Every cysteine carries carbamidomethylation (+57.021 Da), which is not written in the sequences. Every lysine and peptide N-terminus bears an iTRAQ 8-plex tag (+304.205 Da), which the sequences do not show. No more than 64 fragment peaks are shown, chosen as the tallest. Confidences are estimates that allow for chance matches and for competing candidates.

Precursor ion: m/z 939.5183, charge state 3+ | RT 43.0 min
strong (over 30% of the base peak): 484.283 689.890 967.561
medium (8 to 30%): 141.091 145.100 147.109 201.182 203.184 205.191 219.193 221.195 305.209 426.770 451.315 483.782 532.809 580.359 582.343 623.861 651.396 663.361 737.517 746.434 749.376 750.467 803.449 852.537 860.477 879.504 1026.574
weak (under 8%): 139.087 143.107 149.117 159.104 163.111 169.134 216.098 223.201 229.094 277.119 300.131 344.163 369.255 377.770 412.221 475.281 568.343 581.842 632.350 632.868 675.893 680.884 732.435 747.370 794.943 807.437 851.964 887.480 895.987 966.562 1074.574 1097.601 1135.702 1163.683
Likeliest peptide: KDDPVTNLNNAFEVAEK (99%)
Molecular formula: C103[13C]21H202N31[15N]3O39
Precursor error: -5.4 ppm
Explained intensity: 68%
Cleavages seen: 16 of 16
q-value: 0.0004
Precursor neutral mass: 2815.533 Da
Peak annotations: 451.32 y1, 580.36 y2, 651.40 y3, 750.47 y4, 879.50 y5, 1026.57 y6, 1097.60 y7, 663.36 y9(2+), 737.52 b1, 369.26 b1(2+), 852.54 b2, 426.77 b2(2+), 967.56 b3, 484.28 b3(2+), 532.81 b4(2+), 1163.68 b5, 582.34 b5(2+), 632.87 b6(2+), 689.89 b7(2+), 746.43 b8(2+), 803.45 b9(2+), 860.48 b10(2+), 895.99 b11(2+), 475.28 b3-H2O(2+), 623.86 b6-H2O(2+), 680.88 b7-H2O(2+), 794.94 b9-NH3(2+), 851.96 b10-NH3(2+), 887.48 b11-NH3(2+), 1074.57 b14-H2O(2+), 216.10 TN internal, 229.09 NN internal, 277.12 FE internal, 300.13 NNA internal, 305.21 cleaved tag

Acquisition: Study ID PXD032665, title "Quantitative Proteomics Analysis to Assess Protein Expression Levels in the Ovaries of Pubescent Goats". Derived from Capra hircus. Sample conditions: strain: Anhui white goat; material: ovary; itraq mix: prepubertal and pubertal ovaries. The digesting enzyme was trypsin. Measured on Q Exactive HF.